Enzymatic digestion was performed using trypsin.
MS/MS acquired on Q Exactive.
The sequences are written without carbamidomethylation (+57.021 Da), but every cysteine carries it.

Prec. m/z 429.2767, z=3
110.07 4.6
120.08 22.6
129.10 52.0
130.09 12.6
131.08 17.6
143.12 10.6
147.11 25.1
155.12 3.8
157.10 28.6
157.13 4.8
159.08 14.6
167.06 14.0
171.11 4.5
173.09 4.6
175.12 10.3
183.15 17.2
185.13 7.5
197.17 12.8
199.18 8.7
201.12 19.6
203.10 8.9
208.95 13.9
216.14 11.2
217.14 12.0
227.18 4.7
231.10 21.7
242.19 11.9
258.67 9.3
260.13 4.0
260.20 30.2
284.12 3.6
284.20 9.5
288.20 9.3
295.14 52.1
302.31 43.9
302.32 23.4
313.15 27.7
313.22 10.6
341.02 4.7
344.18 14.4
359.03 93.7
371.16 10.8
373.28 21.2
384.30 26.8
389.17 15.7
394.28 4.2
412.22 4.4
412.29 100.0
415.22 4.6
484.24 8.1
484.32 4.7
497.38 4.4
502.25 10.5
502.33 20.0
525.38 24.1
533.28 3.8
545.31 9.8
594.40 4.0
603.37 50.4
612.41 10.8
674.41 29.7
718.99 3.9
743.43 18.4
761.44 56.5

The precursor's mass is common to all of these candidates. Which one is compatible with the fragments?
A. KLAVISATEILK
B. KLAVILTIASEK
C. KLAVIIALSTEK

(A)

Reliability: secure, 99%
Assigned peaks: 129.10 y_1-H2O | 130.09 y_1-NH3 | 147.11 y_1 | 242.19 b_2 | 260.13 internal SAT | 260.20 y_2 | 284.20 internal LAV | 313.22 b_3 | 344.18 internal TEI | 373.28 y_3 | 384.30 a_4 | 389.17 internal SATE | 394.28 b_4-H2O | 412.29 b_4 | 415.22 internal ATEI | 484.32 y_4-H2O | 497.38 a_5 | 502.33 y_4 | 525.38 b_5 | 594.40 b_6-H2O | 603.37 y_5 | 612.41 b_6 | 674.41 y_6 | 743.43 y_7-H2O | 761.44 y_7